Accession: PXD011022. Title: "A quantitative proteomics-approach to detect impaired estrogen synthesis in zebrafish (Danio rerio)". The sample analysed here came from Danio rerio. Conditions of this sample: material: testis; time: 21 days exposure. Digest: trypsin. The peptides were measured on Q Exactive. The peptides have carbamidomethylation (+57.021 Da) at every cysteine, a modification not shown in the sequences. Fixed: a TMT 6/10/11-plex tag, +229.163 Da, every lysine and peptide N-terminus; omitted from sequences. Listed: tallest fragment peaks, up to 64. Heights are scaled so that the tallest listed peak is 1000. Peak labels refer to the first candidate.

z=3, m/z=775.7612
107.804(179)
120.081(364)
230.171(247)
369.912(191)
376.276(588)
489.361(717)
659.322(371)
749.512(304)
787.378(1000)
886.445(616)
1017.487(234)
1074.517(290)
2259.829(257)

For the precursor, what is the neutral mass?
Take the m/z, subtract 1.00728, multiply what remains by 3, and you get 2324.262 Da.

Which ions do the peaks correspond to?
Imm-F 120.081; cleaved tag 230.171; y1 376.276; y2 489.361; b4 659.322; y4 749.512; b5 787.378; b6 886.445; b7 1017.487; b8 1074.517

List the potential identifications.
ADQDQVMGFQQVFLLK - 0.90

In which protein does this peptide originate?
Nuclear transport factor 2 (nutf2l, Q6DC81), residues 91 to 106.